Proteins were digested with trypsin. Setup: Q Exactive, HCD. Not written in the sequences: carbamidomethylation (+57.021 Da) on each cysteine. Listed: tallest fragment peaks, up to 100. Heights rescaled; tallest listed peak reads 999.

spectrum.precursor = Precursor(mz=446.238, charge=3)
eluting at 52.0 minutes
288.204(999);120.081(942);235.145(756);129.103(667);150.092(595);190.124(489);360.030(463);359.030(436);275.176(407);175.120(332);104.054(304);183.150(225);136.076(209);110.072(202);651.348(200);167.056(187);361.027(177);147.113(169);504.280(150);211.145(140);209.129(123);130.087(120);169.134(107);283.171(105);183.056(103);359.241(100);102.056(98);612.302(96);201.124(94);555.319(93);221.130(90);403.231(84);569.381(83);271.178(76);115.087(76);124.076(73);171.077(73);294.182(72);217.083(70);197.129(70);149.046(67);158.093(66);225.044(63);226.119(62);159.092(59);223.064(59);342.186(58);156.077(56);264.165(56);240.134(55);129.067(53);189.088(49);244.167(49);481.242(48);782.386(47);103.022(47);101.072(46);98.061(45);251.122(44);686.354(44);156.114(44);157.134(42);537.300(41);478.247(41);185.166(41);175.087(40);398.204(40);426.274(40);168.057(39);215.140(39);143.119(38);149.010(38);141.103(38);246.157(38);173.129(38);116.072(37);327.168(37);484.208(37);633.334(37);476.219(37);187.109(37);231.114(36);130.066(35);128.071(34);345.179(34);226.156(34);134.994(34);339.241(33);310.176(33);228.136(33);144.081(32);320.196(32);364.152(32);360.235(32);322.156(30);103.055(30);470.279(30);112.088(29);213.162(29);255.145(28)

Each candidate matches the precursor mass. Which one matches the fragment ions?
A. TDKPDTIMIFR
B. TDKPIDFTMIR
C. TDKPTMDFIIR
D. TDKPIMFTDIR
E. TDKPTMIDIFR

TDKPIMFTDIR, candidate D.

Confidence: very strong, 99%
Explained peaks:
175.120	y1
288.204	y2
403.231	y3
504.280	y4
651.348	y5
782.386	y6
217.083	b2
345.179	b3
555.319	b5
686.354	b6
158.093	y1-NH3
271.178	y2-NH3
633.334	y5-H2O
327.168	b3-H2O
537.300	b5-H2O
189.088	a2
339.241	int(KPI)
342.186	int(PIM)
364.152	int(FTD)
470.279	int(KPIM)
104.054	imm(M)
112.088	imm(R-NH3)
120.081	imm(F)